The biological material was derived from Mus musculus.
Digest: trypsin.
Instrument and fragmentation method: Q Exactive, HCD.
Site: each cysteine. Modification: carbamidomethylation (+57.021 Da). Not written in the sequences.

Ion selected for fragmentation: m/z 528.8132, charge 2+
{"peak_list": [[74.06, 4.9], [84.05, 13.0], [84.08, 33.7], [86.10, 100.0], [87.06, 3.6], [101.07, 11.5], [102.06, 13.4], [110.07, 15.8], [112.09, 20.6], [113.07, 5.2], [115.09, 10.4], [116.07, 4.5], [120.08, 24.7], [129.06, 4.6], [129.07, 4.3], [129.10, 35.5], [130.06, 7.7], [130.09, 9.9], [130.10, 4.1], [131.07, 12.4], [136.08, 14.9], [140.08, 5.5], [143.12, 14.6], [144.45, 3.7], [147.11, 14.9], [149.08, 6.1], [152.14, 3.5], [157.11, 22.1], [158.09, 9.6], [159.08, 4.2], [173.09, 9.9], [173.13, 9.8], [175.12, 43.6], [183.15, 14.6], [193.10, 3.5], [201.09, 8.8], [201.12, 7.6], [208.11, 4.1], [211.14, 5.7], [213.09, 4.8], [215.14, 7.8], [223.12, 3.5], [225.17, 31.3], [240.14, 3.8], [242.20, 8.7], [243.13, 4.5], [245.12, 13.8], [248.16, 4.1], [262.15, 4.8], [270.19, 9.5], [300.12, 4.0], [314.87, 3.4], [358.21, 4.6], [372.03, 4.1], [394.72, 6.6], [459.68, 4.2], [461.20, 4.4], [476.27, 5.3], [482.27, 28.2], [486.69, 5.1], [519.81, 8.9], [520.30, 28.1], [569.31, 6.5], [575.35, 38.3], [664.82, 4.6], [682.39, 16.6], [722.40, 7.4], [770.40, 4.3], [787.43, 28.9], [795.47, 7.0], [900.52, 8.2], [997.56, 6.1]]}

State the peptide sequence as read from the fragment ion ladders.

From precursor m/z 528.8132 and charge 2+, the neutral mass comes to 1055.612 Da.

The y series goes from the C-terminus, and its starting value is water plus a proton (19.018):
y1 175.12: +156.10 = R
y2 262.15: +87.03 = S
y 575.35: +313.20 = unidentified residues
y 787.43: +212.08 = a gap that could be D + P
y 900.52: +113.09 = L/I
From the last y ion to the whole peptide (MH+): 156.10 = R

Stepping through the b ions from the N-terminus, beginning from a proton (1.007):
b2 270.19: +269.18 = a gap that could be L/I + R
b4 482.27: +212.08 = a gap that could be D + P
b5 569.31: +87.04 = S
b6 682.39: +113.08 = L/I
b7 795.47: +113.08 = L/I
Interval from the last b ion to the full peptide (MH+ less H2O): 243.14 = a gap that could be D + K, or R + S

So far the sequence reads RL[212.08 Da]SLLSR, with masses in place of the unread parts. L stands for leucine or isoleucine, which have the same mass.

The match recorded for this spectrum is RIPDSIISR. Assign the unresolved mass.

PD accounts for the 212.08 gap (calc. 212.080).
Calculated mass 1055.609 Da; observed 1055.612 Da.

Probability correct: 0.99
Fragment annotation:
mz,ion
86.10,immonium L/I
112.09,immonium R-NH3
157.11,y1-H2O
158.09,y1-NH3
173.13,int. SI-CO
175.12,y1
183.15,int. IP-CO
201.12,int. SI
211.14,int. IP
213.09,int. PD
242.20,a2
245.12,y2-NH3
262.15,y2
270.19,b2
300.12,int. PDS
358.21,y3-NH3
482.27,b4
519.81,p-H2O++
520.30,p-NH3++
569.31,b5
575.35,y5
682.39,b6
770.40,y7-NH3
787.43,y7
795.47,b7
900.52,y8